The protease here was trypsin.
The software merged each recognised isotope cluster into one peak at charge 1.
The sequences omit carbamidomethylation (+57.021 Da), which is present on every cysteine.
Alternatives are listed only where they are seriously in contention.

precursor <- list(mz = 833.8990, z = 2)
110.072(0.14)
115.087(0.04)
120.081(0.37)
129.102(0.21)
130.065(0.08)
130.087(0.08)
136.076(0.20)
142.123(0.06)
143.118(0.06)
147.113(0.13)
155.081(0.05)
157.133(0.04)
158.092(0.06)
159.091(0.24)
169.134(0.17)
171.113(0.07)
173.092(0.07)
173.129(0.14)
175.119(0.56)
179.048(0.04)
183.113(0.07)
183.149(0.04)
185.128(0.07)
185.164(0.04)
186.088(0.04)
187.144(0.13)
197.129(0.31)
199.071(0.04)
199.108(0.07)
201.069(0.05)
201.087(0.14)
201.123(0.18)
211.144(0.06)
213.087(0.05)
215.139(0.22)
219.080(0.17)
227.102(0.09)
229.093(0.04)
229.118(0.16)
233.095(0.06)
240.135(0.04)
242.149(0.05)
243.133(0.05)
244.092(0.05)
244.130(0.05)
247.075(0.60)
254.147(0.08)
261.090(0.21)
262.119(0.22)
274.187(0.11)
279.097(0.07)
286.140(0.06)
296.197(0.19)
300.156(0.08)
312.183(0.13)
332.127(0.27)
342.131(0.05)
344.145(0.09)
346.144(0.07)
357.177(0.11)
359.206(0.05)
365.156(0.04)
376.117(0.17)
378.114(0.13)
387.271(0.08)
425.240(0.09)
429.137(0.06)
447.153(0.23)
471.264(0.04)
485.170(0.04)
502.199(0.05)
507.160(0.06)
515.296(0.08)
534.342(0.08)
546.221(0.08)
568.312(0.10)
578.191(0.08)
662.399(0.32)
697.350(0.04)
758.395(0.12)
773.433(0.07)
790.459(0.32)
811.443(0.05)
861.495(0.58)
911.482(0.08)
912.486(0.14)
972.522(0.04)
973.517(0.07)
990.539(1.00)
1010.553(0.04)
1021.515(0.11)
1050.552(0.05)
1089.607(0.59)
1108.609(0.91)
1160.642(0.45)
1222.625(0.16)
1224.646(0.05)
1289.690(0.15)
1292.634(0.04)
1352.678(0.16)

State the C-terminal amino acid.
Arginine, i.e. R.

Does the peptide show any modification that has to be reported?
Nope.

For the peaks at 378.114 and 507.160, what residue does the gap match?
Difference 129.046, in line with glutamate (E) (residue mass 129.043).

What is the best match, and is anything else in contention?
MDMEAVEAQGAFIVR
Probability correct: 0.99

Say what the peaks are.
y1+ +R at 175.119; y2+ +V at 274.187; y3+ +I at 387.271; y4+ +F at 534.342; y6+ +GA at 662.399; y7+ +Q at 790.459; y8+ +A at 861.495; y9+ +E at 990.539; y10+ +V at 1089.607; y11+ +A at 1160.642; y12+ +E at 1289.690; b2+ +MD at 247.075; b3+ +M at 378.114; b4+ +E at 507.160; b5+ +A at 578.191; y1-NH3+ at 158.092; y7-NH3+ at 773.433; y9-H2O+ at 972.522; y9-NH3+ at 973.517; a2+ at 219.080; int(AV-CO) at 143.118; int(AV) at 171.113; int(EA-CO) at 173.092; int(QG) at 186.088; int(EA) at 201.087; int(VE-CO) at 201.123; int(VE) at 229.118; int(ME-CO) at 233.095; int(ME) at 261.090; int(EAV) at 300.156; int(MEA) at 332.127; int(DME) at 376.117; int(DMEA) at 447.153; Imm-F at 120.081

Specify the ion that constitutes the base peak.
The ion y9+ gives the peak at m/z 990.539; it corresponds to the last 9 residues (EAQGAFIVR), charge 1+.

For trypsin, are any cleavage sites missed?
Count: 0.

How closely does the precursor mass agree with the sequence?
The m/z calculates to 833.9000, so the error is -1.2 ppm.